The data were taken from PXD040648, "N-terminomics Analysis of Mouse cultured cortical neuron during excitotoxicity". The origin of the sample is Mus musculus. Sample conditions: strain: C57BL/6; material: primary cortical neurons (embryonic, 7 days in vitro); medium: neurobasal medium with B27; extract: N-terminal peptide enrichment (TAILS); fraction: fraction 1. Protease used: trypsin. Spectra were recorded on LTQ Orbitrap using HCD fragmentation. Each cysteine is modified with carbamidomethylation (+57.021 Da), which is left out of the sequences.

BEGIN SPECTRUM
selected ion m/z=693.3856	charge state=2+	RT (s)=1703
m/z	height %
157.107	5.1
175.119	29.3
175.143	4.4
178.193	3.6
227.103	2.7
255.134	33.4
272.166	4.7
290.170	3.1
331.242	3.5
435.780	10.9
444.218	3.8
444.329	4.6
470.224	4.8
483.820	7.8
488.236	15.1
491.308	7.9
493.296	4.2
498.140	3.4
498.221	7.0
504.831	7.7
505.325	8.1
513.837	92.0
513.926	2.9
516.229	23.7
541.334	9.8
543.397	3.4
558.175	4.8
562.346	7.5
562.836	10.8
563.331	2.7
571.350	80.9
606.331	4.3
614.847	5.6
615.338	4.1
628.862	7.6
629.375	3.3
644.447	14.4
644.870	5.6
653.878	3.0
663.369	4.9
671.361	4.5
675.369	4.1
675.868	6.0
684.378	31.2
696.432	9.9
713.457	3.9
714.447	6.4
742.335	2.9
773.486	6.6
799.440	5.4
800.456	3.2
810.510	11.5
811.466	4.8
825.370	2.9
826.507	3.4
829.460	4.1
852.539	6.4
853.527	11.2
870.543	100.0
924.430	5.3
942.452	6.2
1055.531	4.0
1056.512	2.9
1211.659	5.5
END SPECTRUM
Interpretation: EDDK[+28.0313]PETVIK[+28.0313]R (highly likely, 90%)
Elemental formula: C60H104N16O21 | Calculated monoisotopic mass: 1384.7562 Da | Mass error: +0.3 ppm | Matched intensity: 74% | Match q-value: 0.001 | From protein: GTP:AMP phosphotransferase AK3, mitochondrial (Ak3, Q9WTP7) | Protein positions: 162-172 | Residues the ladder does not order: none
Annotated peaks: y(1) at 175.119, y(2) at 331.242, y(3) at 444.329, y(4) at 543.397, y(5) at 644.447, y(6) at 773.486, y(7) at 870.543, y(7)^2 at 435.780, y(8)^2 at 513.837, y(9)^2 at 571.350, y(10)^2 at 628.862, b(4) at 516.229, b(6) at 742.335, b(8) at 942.452, b(9) at 1055.531, b(10) at 1211.659, b(10)^2 at 606.331, y(1)-H2O at 157.107, y(7)-H2O at 852.539, y(7)-NH3 at 853.527, y(8)-H2O^2 at 504.831, y(8)-NH3^2 at 505.325, y(9)-H2O^2 at 562.346, y(9)-NH3^2 at 562.836, b(4)-H2O at 498.221, b(7)-H2O at 825.370, b(8)-H2O at 924.430, a(4) at 488.236, prec-H2O^2 at 684.378, int. PE at 227.103, int. PETVIK[+28.0313] at 696.432